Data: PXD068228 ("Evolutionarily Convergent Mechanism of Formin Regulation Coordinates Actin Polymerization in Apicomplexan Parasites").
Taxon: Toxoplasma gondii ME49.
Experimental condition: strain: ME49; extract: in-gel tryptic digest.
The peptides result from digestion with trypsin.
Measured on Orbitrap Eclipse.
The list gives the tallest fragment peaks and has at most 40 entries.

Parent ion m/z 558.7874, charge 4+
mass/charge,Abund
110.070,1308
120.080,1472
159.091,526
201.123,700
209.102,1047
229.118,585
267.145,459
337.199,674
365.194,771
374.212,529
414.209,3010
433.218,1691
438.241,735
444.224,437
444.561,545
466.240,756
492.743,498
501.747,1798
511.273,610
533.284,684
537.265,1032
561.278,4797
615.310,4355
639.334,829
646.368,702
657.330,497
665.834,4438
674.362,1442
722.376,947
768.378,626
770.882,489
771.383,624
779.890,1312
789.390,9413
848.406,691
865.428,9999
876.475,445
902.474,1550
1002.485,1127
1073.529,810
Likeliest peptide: RQEFLDLTGVAHPEQHAQR
Match confidence: almost certain, 99%
Close rivals: none in contention
Formula: C96H150N32O30
Precursor mass error: +0.4 ppm
Precursor neutral mass: 2231.120 Da
Residues the ladder does not order: R1-E3, G9-V10, A17-R19
Assigned peaks: imm. H at 110.07, imm. F at 120.08, int(LD-CO) at 201.12, int(AH) at 209.10, int(LD) at 229.12, int(GVAH) at 365.19, y3+ at 374.21, b3+ at 414.21, y7++ at 433.22, y12+++ at 444.22, y12+++ iso1 at 444.56, y8-H2O++ at 492.74, y8++ at 501.75, y4+ at 511.27, a4+ at 533.28, y9++ at 537.27, b4+ at 561.28, y11++ at 615.31, y5+ at 639.33, a5+ at 646.37, b5-NH3+ at 657.33, y12++ at 665.83, b5+ at 674.36, y13++ at 722.38, y6+ at 768.38, y14-H2O++ at 770.88, b6-H2O+ at 771.38, y14++ at 779.89, b6+ at 789.39, y7-NH3+ at 848.41, y7+ at 865.43, b7+ at 902.47, y8+ at 1002.49, y9+ at 1073.53